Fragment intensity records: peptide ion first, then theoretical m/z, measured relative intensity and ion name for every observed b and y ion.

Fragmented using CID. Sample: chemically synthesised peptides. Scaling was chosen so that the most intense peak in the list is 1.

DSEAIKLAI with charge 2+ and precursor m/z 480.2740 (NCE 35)
203.066 0.23 [b2+]
203.139 0.23 [y2+]
279.205 0.01 [y5++]
316.223 0.09 [y3+]
332.109 0.15 [b3+]
379.208 0.12 [b7++]
379.245 0.12 [y7++]
403.146 0.42 [b4+]
414.727 0.34 [b8++]
422.761 0.03 [y8++]
444.318 1.00 [y4+]
516.230 0.54 [b5+]
557.402 0.65 [y5+]
628.439 0.64 [y6+]
644.325 0.06 [b6+]
757.409 0.42 [b7+]
757.482 0.42 [y7+]
828.446 0.85 [b8+]
844.514 0.01 [y8+]

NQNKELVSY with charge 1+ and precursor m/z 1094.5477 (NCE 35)
357.152 0.03 [b3+]
368.182 0.01 [y3+]
481.266 0.01 [y4+]
485.247 0.07 [b4+]
610.308 0.01 [y5+]
614.289 0.17 [b5+]
727.373 0.25 [b6+]
738.403 0.06 [y6+]
826.442 1.00 [b7+]
852.446 0.08 [y7+]
913.474 0.47 [b8+]
980.505 0.02 [y8+]

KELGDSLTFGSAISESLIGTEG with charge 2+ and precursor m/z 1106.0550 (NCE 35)
363.151 0.04 [y4+]
371.229 0.03 [b3+]
428.250 0.02 [b4+]
476.235 0.12 [y5+]
543.277 0.12 [b5+]
568.285 0.01 [b11++]
589.319 0.05 [y6+]
630.309 0.05 [b6+]
660.346 0.02 [b13++]
676.351 0.10 [y7+]
703.862 0.02 [b14++]
743.393 0.29 [b7+]
768.383 0.04 [b15++]
805.394 0.06 [y8+]
811.899 0.06 [b16++]
844.441 0.37 [b8+]
868.441 0.16 [b17++]
892.426 0.26 [y9+]
924.983 0.20 [b18++]
953.494 0.06 [b19++]
991.509 0.64 [b9+]
1004.018 0.17 [b20++]
1005.510 0.16 [y10+]
1048.531 0.14 [b10+]
1068.539 0.46 [b21++]
1076.547 0.07 [y11+]
1135.563 0.21 [b11+]
1163.579 0.05 [y12+]
1206.600 0.28 [b12+]
1220.600 0.18 [y13+]
1319.684 1.00 [b13+]
1367.669 0.18 [y14+]
1406.716 0.15 [b14+]
1468.717 0.17 [y15+]
1535.759 0.29 [b15+]
1581.801 0.02 [y16+]
1622.791 0.11 [b16+]
1668.833 0.03 [y17+]
1735.875 0.35 [b17+]
1783.860 0.01 [y18+]
1840.881 0.01 [y19+]
1848.959 0.44 [b18+]
1905.980 0.03 [b19+]
1953.965 0.03 [y20+]

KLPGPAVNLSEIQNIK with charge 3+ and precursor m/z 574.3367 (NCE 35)
170.123 0.01 [b3++]
242.186 0.15 [b2+]
251.653 0.01 [y4++]
260.197 0.03 [y2+]
282.679 0.01 [b6++]
308.195 0.05 [y5++]
332.213 0.03 [b7++]
339.239 0.01 [b3+]
372.716 0.03 [y6++]
374.240 0.25 [y3+]
389.235 0.12 [b8++]
396.261 0.03 [b4+]
416.232 0.20 [y7++]
445.777 0.90 [b9++]
472.774 0.15 [y8++]
489.293 0.49 [b10++]
493.313 0.01 [b5+]
502.298 0.46 [y4+]
529.796 0.17 [y9++]
553.814 0.46 [b11++]
564.350 0.06 [b6+]
579.330 0.01 [y10++]
610.356 0.49 [b12++]
614.848 0.01 [y11++]
615.382 0.72 [y5+]
663.375 0.18 [y12++]
663.419 0.18 [b7+]
674.385 0.34 [b13++]
691.886 0.02 [y13++]
731.407 0.49 [b14++]
740.412 1.00 [y14++]
744.425 0.62 [y6+]
777.462 0.21 [b8+]
787.949 0.57 [b15++]
796.954 0.06 [y15++]
831.457 0.94 [y7+]
890.546 0.16 [b9+]
944.541 0.08 [y8+]
977.578 0.04 [b10+]
1058.584 0.03 [y9+]
1106.620 0.06 [b11+]
1157.652 0.01 [y10+]
1219.704 0.02 [b12+]
1228.690 0.01 [y11+]

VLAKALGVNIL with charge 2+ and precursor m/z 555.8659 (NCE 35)
213.160 0.08 [b2+]
242.168 0.01 [b5++]
245.186 0.12 [y2+]
284.197 0.02 [b3+]
327.221 0.01 [b7++]
359.229 0.39 [y3+]
376.755 0.01 [b8++]
412.292 0.04 [b4+]
414.271 0.01 [y8++]
433.777 0.38 [b9++]
449.790 0.02 [y9++]
458.297 0.07 [y4+]
483.329 0.07 [b5+]
490.319 1.00 [b10++]
506.332 0.04 [y10++]
515.319 0.33 [y5+]
596.413 0.57 [b6+]
628.403 0.04 [y6+]
653.434 0.10 [b7+]
699.440 0.03 [y7+]
752.503 0.97 [b8+]
827.535 0.05 [y8+]
866.546 0.61 [b9+]
898.572 0.25 [y9+]
979.630 0.06 [b10+]
1011.656 0.01 [y10+]